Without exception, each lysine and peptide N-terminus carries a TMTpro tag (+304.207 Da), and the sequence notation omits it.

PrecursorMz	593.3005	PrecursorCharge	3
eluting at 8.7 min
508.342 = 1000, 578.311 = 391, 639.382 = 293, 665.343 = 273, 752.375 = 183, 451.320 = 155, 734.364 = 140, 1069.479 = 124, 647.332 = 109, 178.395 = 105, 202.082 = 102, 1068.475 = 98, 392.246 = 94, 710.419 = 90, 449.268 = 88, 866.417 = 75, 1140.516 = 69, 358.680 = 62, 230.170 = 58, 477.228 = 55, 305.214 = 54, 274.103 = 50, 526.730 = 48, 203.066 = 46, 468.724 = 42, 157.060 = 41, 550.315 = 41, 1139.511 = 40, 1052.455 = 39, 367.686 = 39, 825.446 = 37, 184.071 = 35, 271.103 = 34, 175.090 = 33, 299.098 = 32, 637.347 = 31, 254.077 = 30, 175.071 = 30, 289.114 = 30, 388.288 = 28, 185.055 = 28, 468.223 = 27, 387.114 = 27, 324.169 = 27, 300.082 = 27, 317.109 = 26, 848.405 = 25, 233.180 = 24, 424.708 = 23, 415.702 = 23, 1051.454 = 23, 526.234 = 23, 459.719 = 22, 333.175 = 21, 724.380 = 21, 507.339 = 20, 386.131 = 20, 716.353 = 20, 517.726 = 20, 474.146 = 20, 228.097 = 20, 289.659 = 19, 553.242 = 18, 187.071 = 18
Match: SGESSNSDAMGK (prob. 99%)
Modified residues: only the fixed ones
Calculated monoisotopic mass: 1776.8809 Da
Precursor error: -0.7 ppm
Bonds covered: 11 of 11
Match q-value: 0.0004
Source protein: Uncharacterized protein YOR020W-A (YOR020W-A, Q3E824)
Location: 53-64
Taxon: Saccharomyces cerevisiae
Matched peaks: 157.06: int. SS-H2O | 175.07: int. SS | 184.07: int. SN-H2O | 185.06: int. SD-H2O | 187.07: int. GE | 202.08: int. SN | 203.07: int. SD | 271.10: int. SSN-H2O | 274.10: int. GES | 289.11: int. SSN | 299.10: int. NSD-H2O | 305.21: tag ion | 317.11: int. NSD | 392.25: b1 | 449.27: b2 | 451.32: y1 | 508.34: y2 | 550.32: a3 | 578.31: b3 | 637.35: a4 | 639.38: y3 | 647.33: b4-H2O | 665.34: b4 | 710.42: y4 | 724.38: a5 | 734.36: b5-H2O | 752.38: b5 | 825.45: y5 | 848.41: b6-H2O | 866.42: b6 | 1051.45: b8-NH3 | 1068.48: b8 | 1069.48: b8 13C | 1139.51: b9

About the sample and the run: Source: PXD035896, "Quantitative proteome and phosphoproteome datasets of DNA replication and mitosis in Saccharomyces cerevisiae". The specimen is from Saccharomyces cerevisiae. Sample details: strain: W303; material: cells; genotype: wild type; medium: YEPD (yeast extract, peptone, glucose); method: TMT isobaric labelling. Protease: trypsin. Fragmentation was carried out by HCD.